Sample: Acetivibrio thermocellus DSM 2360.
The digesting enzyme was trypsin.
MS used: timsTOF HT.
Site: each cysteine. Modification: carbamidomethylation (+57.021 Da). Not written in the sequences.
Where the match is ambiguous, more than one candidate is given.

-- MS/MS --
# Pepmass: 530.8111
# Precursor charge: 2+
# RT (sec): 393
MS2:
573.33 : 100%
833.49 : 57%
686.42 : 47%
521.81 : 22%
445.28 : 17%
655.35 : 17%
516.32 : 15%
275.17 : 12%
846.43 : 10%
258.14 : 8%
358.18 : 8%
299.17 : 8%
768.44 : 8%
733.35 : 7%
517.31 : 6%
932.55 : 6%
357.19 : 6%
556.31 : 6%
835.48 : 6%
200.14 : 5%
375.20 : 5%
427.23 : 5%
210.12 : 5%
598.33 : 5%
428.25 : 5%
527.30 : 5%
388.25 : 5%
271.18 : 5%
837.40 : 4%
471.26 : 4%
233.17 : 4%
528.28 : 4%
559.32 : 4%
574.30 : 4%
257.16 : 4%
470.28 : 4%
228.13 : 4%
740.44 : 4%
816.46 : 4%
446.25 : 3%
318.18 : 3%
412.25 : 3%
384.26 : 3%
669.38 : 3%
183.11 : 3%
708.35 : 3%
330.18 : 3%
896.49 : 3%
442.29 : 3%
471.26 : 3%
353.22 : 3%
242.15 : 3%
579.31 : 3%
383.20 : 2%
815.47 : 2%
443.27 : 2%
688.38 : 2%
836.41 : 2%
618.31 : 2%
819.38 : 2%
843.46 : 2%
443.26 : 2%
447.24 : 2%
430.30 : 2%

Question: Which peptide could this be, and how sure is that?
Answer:
1) QVFLGAGLQK - near certain, 99%

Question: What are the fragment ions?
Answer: [(275.17, "y2"), (388.25, "y3"), (445.28, "y4"), (516.32, "y5"), (573.33, "y6"), (686.42, "y7"), (833.49, "y8"), (932.55, "y9"), (228.13, "b2"), (375.20, "b3"), (257.16, "y2-H2O"), (258.14, "y2-NH3"), (428.25, "y4-NH3"), (556.31, "y6-NH3"), (816.46, "y8-NH3"), (210.12, "b2-H2O"), (357.19, "b3-H2O"), (358.18, "b3-NH3"), (470.28, "b4-H2O"), (471.26, "b4-NH3"), (527.30, "b5-H2O"), (528.28, "b5-NH3"), (598.33, "b6-H2O"), (655.35, "b7-H2O"), (768.44, "b8-H2O"), (896.49, "b9-H2O"), (200.14, "a2"), (521.81, "precursor-H2O 2+"), (242.15, "internal-LQ"), (299.17, "internal-GLQ"), (318.18, "internal-FLG")]

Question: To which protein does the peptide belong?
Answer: Carbohydrate binding family 6 (Cthe_2193, A3DHG6), residues 487 to 496.

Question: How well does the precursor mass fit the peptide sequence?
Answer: Using the theoretical m/z of 530.8111, one obtains an error of 0.0 ppm.